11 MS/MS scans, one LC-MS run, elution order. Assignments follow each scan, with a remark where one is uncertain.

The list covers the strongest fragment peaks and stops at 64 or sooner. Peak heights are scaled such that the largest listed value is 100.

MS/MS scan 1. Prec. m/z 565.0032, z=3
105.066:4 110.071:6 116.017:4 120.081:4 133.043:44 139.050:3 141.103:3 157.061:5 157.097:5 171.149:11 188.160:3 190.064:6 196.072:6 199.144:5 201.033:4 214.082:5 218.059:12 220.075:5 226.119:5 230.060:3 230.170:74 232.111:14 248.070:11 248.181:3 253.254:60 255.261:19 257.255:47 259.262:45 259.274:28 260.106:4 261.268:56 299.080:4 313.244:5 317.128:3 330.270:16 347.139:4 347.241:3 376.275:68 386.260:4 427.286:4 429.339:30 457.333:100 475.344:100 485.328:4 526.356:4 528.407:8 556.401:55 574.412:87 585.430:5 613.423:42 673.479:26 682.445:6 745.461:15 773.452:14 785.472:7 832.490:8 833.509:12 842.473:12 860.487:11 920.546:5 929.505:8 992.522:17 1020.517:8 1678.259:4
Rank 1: K(tmt)VVGC(cam)SC(cam)VVVK(tmt)
Confidence: 99%
Elemental formula: C68[13C]8H135N17[15N]2O19S2
Calculated mass: 1691.9832 Da
Explained intensity: 70%
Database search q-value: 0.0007
Observed mass: 1691.988 Da
What each peak is: 475.344 = y2; 457.333 = b2; 574.412 = y3; 230.170 = tag ion; 376.275 = y1; 556.401 = b3; 133.043 = imm C(cam); 613.423 = b4; 429.339 = a2; 673.479 = y4; 992.522 = a7; 330.270 = a1; 745.461 = a5; 773.452 = b5; 232.111 = C(cam)V-28 internal; 833.509 = y5; 842.473 = b6-18; 218.059 = GC(cam) internal; 171.149 = VV-28 internal; 248.070 = C(cam)S internal; 860.487 = b6; 528.407 = a3; 1020.517 = b7; 832.490 = a6; 190.064 = GC(cam)-28 internal; 920.546 = y6; 199.144 = VV internal; 220.075 = C(cam)S-28 internal; 157.097 = VG internal; 585.430 = a4; 260.106 = C(cam)V internal; 347.139 = SC(cam)V internal; 317.128 = VGC(cam) internal; 230.060 = C(cam)S-18 internal

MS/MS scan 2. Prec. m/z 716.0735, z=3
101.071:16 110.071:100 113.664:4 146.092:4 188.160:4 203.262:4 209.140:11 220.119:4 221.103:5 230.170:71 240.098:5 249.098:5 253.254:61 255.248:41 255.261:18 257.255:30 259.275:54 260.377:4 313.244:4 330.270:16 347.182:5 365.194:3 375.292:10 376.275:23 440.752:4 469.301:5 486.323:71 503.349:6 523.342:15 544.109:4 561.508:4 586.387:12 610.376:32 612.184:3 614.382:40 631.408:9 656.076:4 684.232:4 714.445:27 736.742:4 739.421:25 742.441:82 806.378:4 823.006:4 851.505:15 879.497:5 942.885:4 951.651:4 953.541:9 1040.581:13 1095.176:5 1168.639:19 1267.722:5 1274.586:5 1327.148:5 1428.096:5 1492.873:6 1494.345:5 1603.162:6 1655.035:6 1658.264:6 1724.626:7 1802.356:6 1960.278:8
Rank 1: K(tmt)QQQHVQSTLESFK(tmt)
Confidence: 80%
Other candidates: (tmt)-KQQQHVQSTLESFK(tmt) (confidence 15%)
The fragments leave the site open.
Observed mass: 2145.199 Da
What each peak is (best match): 110.071 = imm H; 742.441 = b4; 230.170 = tag ion; 486.323 = b2; 614.382 = b3; 610.376 = y3; 714.445 = a4; 739.421 = y4; 376.275 = y1; 1168.639 = y8; 101.071 = imm Q; 330.270 = a1; 851.505 = a5; 523.342 = y2; 1040.581 = y7; 586.387 = a3; 953.541 = y6; 879.497 = b5; 469.301 = b2-17; 365.194 = QHV internal

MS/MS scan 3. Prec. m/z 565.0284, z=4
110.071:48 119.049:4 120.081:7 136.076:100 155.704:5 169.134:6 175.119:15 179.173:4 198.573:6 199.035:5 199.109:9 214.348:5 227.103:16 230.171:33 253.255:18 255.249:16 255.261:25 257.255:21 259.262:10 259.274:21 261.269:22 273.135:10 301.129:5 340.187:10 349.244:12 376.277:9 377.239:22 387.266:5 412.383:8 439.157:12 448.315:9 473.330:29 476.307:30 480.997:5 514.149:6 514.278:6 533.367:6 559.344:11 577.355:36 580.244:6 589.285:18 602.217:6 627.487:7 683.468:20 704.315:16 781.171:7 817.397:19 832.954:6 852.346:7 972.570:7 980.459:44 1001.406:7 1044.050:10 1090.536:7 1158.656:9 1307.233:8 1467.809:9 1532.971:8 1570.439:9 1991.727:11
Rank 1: (tmt)-FVTYVN(deam)GEHYIDYNHR
Confidence: 90%
Elemental formula: C101[13C]4H146N25[15N]O30
Calculated mass: 2256.0803 Da
Explained intensity: 51%
Observed mass: 2256.084 Da
What each peak is: 136.076 = imm Y; 110.071 = imm H; 980.459 = y7; 577.355 = b3; 230.171 = tag ion; 476.307 = b2; 377.239 = b1; 817.397 = y6; 589.285 = y4; 704.315 = y5; 175.119 = y1; 349.244 = a1; 439.157 = N(deam)GEH internal; 559.344 = b3-18; 273.135 = y6^3; 448.315 = a2; 120.081 = imm F; 301.129 = HY internal

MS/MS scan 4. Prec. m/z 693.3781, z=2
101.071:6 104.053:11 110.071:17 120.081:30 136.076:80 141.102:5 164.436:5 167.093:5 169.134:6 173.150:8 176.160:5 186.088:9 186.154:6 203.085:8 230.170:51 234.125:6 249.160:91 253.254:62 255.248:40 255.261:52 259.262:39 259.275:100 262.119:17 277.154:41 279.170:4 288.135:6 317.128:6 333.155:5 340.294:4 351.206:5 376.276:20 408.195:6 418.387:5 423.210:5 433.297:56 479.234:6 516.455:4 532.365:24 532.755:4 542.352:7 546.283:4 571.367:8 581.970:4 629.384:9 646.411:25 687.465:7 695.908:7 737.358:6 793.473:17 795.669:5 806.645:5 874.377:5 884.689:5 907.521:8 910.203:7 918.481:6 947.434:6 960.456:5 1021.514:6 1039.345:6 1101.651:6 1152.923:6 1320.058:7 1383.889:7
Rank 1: YIMANFNVGK(tmt)
Confidence: 99%
Elemental formula: C61[13C]4H101N14[15N]O16S
Calculated mass: 1384.7376 Da
Explained intensity: 50%
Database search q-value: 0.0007
Observed mass: 1384.742 Da
What each peak is: 249.160 = a2; 136.076 = imm Y; 433.297 = y2; 230.170 = tag ion; 277.154 = b2; 120.081 = imm F; 646.411 = y4; 532.365 = y3; 376.276 = y1; 793.473 = y5; 262.119 = NF internal; 104.053 = imm M; 186.088 = AN internal; 629.384 = y4-17; 203.085 = MA internal; 907.521 = y6; 317.128 = MAN internal; 479.234 = b4; 234.125 = NF-28 internal; 408.195 = b3; 333.155 = ANF internal

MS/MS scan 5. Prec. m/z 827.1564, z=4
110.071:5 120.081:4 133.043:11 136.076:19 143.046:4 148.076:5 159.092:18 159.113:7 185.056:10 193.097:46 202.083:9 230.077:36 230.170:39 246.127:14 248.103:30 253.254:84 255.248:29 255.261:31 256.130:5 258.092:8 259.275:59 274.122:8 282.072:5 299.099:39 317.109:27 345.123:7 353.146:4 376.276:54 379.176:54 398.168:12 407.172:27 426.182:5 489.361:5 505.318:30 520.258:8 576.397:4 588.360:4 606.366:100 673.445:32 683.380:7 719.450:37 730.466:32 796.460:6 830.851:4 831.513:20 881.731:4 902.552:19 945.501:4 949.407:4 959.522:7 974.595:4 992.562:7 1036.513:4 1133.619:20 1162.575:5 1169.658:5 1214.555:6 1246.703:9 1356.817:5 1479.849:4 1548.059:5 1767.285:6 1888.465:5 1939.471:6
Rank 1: DNSVYSTSFHDK(tmt)EMPC(cam)SVC(cam)LITEK(tmt)
Confidence: 90%
Elemental formula: C136[13C]8H227N33[15N]2O47S3
Calculated mass: 3304.5820 Da
Explained intensity: 39%
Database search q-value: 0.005
Observed mass: 3304.596 Da
What each peak is: 606.366 = y3; 376.276 = y1; 299.099 = b3-18; 230.170 = tag ion; 719.450 = y4; 230.077 = b2; 505.318 = y2; 317.109 = b3; 136.076 = imm Y; 398.168 = b4-18; 133.043 = imm C(cam); 202.083 = a2; 345.123 = PC(cam)S internal; 992.562 = y6; 110.071 = imm H; 120.081 = imm F; 588.360 = y3-18

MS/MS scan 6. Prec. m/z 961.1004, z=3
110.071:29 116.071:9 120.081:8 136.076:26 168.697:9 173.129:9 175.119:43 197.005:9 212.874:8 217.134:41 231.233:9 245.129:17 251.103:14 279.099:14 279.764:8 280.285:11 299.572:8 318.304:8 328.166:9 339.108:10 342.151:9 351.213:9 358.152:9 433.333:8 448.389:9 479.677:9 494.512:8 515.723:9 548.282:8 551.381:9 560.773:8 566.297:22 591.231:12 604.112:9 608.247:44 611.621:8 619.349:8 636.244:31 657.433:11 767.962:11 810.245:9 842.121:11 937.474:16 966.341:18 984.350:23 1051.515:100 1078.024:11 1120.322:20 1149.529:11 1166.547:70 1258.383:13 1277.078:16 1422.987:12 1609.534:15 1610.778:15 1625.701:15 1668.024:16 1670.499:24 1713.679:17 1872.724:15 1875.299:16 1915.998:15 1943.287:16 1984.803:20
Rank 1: DYYGHC(cam)TSVSTPFTVDGGGNTVYLDR
Confidence: 90%
Elemental formula: C125H181N33O44S
Calculated mass: 2880.2661 Da
Explained intensity: 51%
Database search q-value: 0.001
Observed mass: 2880.279 Da
What each peak is: 1051.515 = y10; 1166.547 = y11; 608.247 = a5; 175.119 = y1; 217.134 = PF-28 internal; 636.244 = b5; 110.071 = imm H; 136.076 = imm Y; 984.350 = b8; 566.297 = y4; 966.341 = b8-18; 245.129 = PF internal; 937.474 = y8; 1610.778 = y15; 279.099 = b2; 251.103 = a2; 358.152 = YGH internal; 548.282 = y4-18; 120.081 = imm F

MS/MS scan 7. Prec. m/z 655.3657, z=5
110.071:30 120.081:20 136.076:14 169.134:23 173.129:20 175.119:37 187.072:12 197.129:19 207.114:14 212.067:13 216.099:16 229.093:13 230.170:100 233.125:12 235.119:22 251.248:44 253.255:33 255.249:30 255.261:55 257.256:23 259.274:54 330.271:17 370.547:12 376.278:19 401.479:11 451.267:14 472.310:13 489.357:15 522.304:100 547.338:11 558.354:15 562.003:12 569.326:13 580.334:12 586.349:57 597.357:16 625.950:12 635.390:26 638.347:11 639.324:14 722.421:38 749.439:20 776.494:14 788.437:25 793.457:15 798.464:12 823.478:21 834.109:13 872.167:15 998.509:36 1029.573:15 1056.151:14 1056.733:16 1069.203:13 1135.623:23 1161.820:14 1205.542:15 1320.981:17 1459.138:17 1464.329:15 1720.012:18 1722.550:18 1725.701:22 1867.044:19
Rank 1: NNK(tmt)PVNTSILTPHVHLLGEDAASIAYIR
Confidence: 90%
Elemental formula: C143[13C]4H239N40[15N]O43
Calculated mass: 3271.7880 Da
Explained intensity: 34%
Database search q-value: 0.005
Observed mass: 3271.792 Da
What each peak is: 230.170 = tag ion; 522.304 = y4; 586.349 = b3; 722.421 = y6; 175.119 = y1; 110.071 = imm H; 635.390 = y5; 1029.573 = y19-18^2; 558.354 = a3; 793.457 = y7; 136.076 = imm Y; 451.267 = y3; 229.093 = b2; 212.067 = b2-17; 569.326 = b3-17

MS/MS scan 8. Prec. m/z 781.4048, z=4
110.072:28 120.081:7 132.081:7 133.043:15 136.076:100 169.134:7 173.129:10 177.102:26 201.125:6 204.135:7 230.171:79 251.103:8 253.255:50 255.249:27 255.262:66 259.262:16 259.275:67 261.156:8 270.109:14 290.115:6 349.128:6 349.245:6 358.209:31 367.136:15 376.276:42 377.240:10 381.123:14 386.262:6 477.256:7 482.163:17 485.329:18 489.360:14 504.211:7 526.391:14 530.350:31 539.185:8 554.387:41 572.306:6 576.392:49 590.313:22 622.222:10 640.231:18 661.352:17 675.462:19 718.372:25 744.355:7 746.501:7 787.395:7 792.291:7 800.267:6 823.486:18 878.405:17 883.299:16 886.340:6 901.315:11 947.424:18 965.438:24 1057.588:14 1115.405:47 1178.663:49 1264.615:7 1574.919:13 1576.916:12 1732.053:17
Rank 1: DNHDGTC(cam)TVDYLPVK(tmt)PGDYAVSIK(tmt)
Confidence: 99%
Elemental formula: C132[13C]8H218N32[15N]2O44S
Calculated mass: 3121.5796 Da
Explained intensity: 50%
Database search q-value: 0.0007
Observed mass: 3121.590 Da
What each peak is: 136.076 = imm Y; 230.171 = tag ion; 576.392 = y3; 1178.663 = y9; 1115.405 = b10; 376.276 = y1; 554.387 = PVK(tmt) internal; 110.072 = imm H; 675.462 = y4; 823.486 = PVK(tmt)PGD internal; 640.231 = b6; 1732.053 = y12; 482.163 = b4; 883.299 = b8-18; 133.043 = imm C(cam); 367.136 = b3; 489.360 = y2; 270.109 = PGD internal; 901.315 = b8; 622.222 = b6-18; 539.185 = b5; 504.211 = PGDYA internal; 746.501 = y5; 349.128 = b3-18; 800.267 = b7

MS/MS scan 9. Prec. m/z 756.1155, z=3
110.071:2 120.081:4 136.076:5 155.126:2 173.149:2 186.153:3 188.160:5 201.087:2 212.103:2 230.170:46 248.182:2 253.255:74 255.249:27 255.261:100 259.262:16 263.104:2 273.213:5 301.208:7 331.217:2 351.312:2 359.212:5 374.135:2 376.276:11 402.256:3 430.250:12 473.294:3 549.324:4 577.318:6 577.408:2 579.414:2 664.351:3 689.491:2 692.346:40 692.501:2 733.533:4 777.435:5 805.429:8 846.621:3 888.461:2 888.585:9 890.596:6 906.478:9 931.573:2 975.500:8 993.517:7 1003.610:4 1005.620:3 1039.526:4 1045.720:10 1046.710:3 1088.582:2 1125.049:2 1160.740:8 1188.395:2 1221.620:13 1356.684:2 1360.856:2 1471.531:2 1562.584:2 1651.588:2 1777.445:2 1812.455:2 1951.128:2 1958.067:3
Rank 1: (tmt)-AEFDLTSLN(deam)AQLK(tmt)K(tmt)
Confidence: 99%
Elemental formula: C94[13C]12H175N20[15N]3O30
Calculated mass: 2265.3189 Da
Explained intensity: 41%
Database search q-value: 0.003
Observed mass: 2265.325 Da
What each peak is: 230.170 = tag ion; 692.346 = b4; 1221.620 = b9; 430.250 = b2; 376.276 = y1; 1045.720 = y5; 906.478 = b6; 1160.740 = y6; 805.429 = b5; 975.500 = b7-18; 993.517 = b7; 301.208 = b1; 577.318 = b3; 273.213 = a1; 777.435 = a5; 120.081 = imm F; 549.324 = a3; 733.533 = y2; 402.256 = a2; 846.621 = y3; 664.351 = a4; 888.461 = b6-18; 1360.856 = y8; 1088.582 = b8-18

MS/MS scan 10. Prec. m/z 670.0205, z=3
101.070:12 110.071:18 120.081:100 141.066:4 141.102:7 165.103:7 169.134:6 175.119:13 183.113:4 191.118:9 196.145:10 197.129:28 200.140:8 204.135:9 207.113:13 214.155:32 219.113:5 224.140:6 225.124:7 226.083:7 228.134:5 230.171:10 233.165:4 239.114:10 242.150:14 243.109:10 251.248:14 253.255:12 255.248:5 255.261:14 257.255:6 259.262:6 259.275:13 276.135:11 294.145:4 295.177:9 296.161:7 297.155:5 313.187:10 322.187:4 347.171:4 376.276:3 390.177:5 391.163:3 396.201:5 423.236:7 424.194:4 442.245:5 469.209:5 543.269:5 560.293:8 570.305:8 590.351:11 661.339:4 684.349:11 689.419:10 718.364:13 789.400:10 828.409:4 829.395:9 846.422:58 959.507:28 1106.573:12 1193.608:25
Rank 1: QLAFQNLSFLGAGTHTFR
Confidence: 99%
Elemental formula: C92H138N26O25
Calculated mass: 2007.0326 Da
Explained intensity: 69%
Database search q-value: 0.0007
Observed mass: 2007.040 Da
What each peak is: 120.081 = imm F; 846.422 = y8; 214.155 = a2; 959.507 = y9; 1193.608 = y11; 110.071 = imm H; 242.150 = b2; 718.364 = y6; 175.119 = y1; 1106.573 = y10; 101.070 = a1; 684.349 = b6-18; 276.135 = FQ internal; 243.109 = QN internal; 313.187 = b3; 239.114 = TH internal; 789.400 = y7; 295.177 = b3-18; 829.395 = y8-17; 191.118 = AF-28 internal; 560.293 = y4; 200.140 = NL-28 internal; 570.305 = b5-18; 423.236 = y3; 296.161 = b3-17; 225.124 = b2-17; 224.140 = b2-18; 228.134 = NL internal; 442.245 = b4-18; 543.269 = y4-17; 390.177 = FQN internal; 219.113 = AF internal; 322.187 = y2; 828.409 = y8-18; 347.171 = AFQ internal; 661.339 = y5

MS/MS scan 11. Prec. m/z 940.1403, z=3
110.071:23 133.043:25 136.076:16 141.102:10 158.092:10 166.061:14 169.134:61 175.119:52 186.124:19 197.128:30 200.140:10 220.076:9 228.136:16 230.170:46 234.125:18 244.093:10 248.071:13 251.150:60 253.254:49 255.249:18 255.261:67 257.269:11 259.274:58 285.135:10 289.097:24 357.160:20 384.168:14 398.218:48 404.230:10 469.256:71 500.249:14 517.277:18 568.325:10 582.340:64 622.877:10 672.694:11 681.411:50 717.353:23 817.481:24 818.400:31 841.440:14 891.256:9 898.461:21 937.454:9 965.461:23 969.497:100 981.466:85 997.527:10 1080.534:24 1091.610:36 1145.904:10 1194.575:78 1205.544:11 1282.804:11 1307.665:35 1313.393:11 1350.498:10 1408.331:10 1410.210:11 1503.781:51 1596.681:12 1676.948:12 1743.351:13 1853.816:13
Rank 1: IHFALVC(cam)GAVSC(cam)PVINVYTAENLDR
Confidence: 99%
Elemental formula: C124H196N34O37S2
Calculated mass: 2817.3942 Da
Explained intensity: 65%
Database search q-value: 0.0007
Observed mass: 2817.399 Da
What each peak is: 969.497 = b9; 981.466 = y8; 1194.575 = y10; 469.256 = b4; 582.340 = b5; 169.134 = PV-28 internal; 251.150 = b2; 175.119 = y1; 1503.781 = y13; 681.411 = b6; 398.218 = b3; 1307.665 = y11; 818.400 = y7; 197.128 = PV internal; 133.043 = imm C(cam); 1080.534 = y9; 289.097 = C(cam)GA internal; 110.071 = imm H; 717.353 = y6; 898.461 = b8; 357.160 = C(cam)PV internal; 517.277 = y4; 228.136 = IN internal; 136.076 = imm Y; 500.249 = y4-17; 841.440 = b7; 248.071 = SC(cam) internal; 244.093 = EN internal; 200.140 = IN-28 internal; 285.135 = HF internal; 158.092 = y1-17; 220.076 = SC(cam)-28 internal

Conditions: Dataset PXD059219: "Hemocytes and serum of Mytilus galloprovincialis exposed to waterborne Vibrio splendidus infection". Taxon: Mytilus galloprovincialis. Sample details: run type: fraction series; material: hemocytes; tmt mix: 5 control and 5 Vibrio splendidus infected pools; fraction: high pH fraction 6. Digestion enzyme: trypsin. Analysis was carried out on LTQ Orbitrap Elite.